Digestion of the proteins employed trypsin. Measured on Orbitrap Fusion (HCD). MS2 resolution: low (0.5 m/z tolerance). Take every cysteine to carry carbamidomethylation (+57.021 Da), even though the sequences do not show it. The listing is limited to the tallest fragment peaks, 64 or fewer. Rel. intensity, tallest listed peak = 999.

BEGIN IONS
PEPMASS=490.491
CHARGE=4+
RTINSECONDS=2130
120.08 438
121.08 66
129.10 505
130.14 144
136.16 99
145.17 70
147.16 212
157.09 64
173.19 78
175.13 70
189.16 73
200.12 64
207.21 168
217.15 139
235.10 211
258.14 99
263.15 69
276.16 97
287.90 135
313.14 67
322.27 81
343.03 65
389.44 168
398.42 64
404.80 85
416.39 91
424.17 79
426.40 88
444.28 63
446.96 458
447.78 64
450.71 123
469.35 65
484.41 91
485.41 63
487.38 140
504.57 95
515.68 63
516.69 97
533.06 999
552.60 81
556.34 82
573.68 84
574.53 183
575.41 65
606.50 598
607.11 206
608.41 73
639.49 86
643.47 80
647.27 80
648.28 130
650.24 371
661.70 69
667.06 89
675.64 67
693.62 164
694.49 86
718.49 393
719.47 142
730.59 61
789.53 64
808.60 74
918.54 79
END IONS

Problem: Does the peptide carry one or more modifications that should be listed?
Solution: No, there is none to report.

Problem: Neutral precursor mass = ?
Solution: Neutral mass: 1957.935 Da; formula: (m/z − 1.00728) × 4.

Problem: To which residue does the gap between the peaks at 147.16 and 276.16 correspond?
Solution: gap=129.00; residue=glutamate (E); residue mass=129.04

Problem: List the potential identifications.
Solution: AKSEASSSFGDDRVFVEK
Posterior probability: 99%

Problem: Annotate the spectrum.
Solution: imm F (120.08); y1-H2O (129.10); y1 (147.16); b2 (200.12); y2-H2O (258.14); y2 (276.16); b6(2+) (287.90); y6(2+) (389.44); y10(3+) (404.80); b4 (416.39); y7(2+) or b13(3+) (446.96); b5-H2O (469.35); b5 (487.38); y8(2+) (504.57); y9(2+) (533.06); b6 (574.53); b6+i (575.41); y10(2+) (606.50); b7-H2O (643.47); y11(2+) (650.24); y12(2+) (693.62)

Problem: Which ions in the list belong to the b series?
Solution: b2, b4, b5 and b6.